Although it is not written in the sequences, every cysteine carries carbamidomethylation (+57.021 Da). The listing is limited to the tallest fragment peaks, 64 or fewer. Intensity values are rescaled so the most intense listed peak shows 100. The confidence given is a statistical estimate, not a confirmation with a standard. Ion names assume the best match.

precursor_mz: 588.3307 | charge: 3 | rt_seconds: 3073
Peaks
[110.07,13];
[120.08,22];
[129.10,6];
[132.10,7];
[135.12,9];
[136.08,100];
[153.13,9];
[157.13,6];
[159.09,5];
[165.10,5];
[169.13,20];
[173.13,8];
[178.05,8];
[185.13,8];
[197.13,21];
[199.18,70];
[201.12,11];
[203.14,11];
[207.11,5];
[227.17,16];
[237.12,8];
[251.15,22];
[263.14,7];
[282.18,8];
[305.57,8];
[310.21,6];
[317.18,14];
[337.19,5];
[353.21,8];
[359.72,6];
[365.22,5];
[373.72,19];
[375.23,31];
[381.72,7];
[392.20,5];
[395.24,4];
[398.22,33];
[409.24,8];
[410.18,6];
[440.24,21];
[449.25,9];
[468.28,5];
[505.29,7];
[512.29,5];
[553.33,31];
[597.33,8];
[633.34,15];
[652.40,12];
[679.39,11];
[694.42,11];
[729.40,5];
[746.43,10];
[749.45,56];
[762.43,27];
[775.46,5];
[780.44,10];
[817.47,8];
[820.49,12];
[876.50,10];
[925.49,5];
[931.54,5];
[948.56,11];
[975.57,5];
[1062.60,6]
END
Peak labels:
- 153.13: y1+
- 353.21: y3+
- 440.24: y4+
- 553.33: y5+
- 652.40: y6+
- 749.45: y7+
- 375.23: y7++
- 820.49: y8+
- 251.15: b2+
- 398.22: b3+
- 679.39: b6+
- 780.44: b7+
- 135.12: y1-H2O+
- 762.43: b7-H2O+
- 381.72: b7-H2O++
- 925.49: b8-H2O+
- 157.13: LA-CO internal
- 169.13: PV-CO internal
- 173.13: IS-CO internal
- 185.13: LA internal
- 197.13: PV internal
- 201.12: IS internal
- 282.18: PLA internal
- 310.21: PVI internal
- 468.28: PVISA internal
- 597.33: PVISAE internal
- 110.07: immonium H
- 120.08: immonium F
- 136.08: immonium Y
Matches:
- IHFPLATYAPVISAEK[Label:13C(6)] | almost certain
Formula: C78[13C]6H129N19O22; Precursor mass error: -3.3 ppm; Explained intensity: 61%; Backbone bonds with an ion: 11 of 15; Precursor neutral mass: 1761.970 Da; Residues whose order the peaks leave open: I1-H2, P4-A6, A14-E15

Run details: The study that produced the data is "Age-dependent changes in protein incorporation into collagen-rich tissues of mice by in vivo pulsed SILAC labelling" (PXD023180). Organism: Mus musculus. Sample conditions: treatment: pulsed SILAC heavy lysine diet. Digestion was done with trypsin. Which fragmentation method? HCD.